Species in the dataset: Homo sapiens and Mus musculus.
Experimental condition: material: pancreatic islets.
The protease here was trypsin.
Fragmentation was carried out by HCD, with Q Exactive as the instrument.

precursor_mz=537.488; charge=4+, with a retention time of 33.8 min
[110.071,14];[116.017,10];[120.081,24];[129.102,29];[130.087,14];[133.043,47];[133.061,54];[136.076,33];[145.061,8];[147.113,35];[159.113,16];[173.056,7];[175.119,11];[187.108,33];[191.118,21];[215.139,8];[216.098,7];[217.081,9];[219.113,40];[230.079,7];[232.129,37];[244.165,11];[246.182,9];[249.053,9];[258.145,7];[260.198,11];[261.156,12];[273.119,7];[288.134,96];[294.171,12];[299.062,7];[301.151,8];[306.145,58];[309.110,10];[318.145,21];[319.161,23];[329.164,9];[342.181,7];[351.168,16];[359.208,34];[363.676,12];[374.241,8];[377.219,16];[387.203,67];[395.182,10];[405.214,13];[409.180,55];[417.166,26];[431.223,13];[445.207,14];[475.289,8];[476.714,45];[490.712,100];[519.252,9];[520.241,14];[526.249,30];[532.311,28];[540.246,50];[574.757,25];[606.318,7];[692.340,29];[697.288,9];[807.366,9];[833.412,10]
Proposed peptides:
  HRHPEC[Carbamidomethyl]YVC[Carbamidomethyl]TDC[Carbamidomethyl]GTNLK, 0.99
PTMs: carbamidomethylation on C6, carbamidomethylation on C9 and carbamidomethylation on C12; Formula: C87H135N29O29S3; Calculated monoisotopic mass: 2145.9143 Da; Share of listed intensity explained: 37%; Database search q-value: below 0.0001; Measured neutral mass: 2145.923 Da
Fragment assignments:
b7++	490.71
b6++	409.18
b8++	540.25
imm C(cam)	133.04
y1	147.11
imm Y	136.08
y6	692.34
y1-H2O	129.10
y5	532.31
imm H	110.07
y1-NH3	130.09
b3	431.22
b2	294.17
y2	260.20
y7-H2O++	395.18
b5++	329.16
y7	807.37
y3	374.24
y4	475.29
y5-NH3++	258.15
b6+++	273.12